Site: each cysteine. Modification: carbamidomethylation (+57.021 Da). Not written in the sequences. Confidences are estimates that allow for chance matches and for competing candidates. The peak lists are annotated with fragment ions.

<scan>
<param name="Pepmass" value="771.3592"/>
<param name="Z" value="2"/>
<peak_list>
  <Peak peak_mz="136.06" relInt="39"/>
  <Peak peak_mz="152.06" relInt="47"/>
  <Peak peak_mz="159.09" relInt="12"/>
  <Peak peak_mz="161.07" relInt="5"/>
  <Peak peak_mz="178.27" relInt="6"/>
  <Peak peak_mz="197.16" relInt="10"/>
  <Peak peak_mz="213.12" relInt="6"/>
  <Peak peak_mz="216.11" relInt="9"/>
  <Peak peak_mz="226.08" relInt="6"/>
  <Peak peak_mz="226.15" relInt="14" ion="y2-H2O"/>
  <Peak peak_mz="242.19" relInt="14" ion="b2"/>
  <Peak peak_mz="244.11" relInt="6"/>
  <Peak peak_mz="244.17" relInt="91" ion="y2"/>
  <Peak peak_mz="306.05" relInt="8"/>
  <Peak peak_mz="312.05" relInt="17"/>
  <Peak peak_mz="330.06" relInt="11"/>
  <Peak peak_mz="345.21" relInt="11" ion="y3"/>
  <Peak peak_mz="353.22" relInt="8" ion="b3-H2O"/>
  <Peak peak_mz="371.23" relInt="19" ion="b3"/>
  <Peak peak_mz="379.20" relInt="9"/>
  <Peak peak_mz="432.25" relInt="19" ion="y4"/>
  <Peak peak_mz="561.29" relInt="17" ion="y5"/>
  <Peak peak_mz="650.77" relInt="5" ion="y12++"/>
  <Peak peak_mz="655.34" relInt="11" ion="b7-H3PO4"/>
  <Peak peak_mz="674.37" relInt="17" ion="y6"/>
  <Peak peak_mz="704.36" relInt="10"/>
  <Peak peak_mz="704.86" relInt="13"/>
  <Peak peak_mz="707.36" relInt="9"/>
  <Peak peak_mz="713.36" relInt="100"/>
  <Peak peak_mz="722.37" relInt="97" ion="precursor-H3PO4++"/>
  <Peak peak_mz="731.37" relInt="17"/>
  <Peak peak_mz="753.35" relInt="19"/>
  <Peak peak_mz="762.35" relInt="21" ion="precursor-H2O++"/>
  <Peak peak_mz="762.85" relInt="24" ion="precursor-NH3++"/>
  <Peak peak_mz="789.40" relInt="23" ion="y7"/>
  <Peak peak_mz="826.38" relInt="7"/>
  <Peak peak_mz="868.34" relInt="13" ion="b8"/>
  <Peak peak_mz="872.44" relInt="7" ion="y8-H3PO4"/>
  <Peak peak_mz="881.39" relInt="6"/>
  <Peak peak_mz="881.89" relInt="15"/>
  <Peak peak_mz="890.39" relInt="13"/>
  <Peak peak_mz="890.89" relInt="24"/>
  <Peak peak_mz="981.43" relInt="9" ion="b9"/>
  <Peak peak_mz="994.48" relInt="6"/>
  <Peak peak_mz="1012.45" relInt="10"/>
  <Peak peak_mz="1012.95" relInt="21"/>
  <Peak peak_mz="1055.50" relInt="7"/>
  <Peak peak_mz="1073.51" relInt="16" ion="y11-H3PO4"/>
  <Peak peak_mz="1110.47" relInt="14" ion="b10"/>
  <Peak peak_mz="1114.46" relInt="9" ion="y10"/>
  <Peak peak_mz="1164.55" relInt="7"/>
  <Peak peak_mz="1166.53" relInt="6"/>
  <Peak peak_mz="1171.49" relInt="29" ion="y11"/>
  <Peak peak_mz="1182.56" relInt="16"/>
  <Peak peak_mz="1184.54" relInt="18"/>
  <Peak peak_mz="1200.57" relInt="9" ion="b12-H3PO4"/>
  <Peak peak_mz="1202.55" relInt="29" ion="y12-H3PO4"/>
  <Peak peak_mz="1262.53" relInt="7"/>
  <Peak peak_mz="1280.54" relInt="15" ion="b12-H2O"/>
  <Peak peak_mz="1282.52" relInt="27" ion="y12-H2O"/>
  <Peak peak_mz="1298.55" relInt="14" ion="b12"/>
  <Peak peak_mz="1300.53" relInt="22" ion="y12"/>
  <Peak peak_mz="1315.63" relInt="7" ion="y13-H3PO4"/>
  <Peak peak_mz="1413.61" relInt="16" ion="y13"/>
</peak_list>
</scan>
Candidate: KIEGGST(+79.97)DIESTPK
How sure: 55%
Alternatives: KIEGGS(+79.97)TDIESTPK (40%)
The site of the modification is ambiguous.
Precursor neutral mass: 1540.704 Da

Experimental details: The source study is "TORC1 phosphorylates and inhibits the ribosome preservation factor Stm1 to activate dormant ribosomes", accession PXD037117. Species listed for the study: Saccharomyces cerevisiae and Homo sapiens. Sample conditions: extract: phosphopeptides (Fe(III)-IMAC enrichment). Which instrument? Orbitrap Fusion Lumos.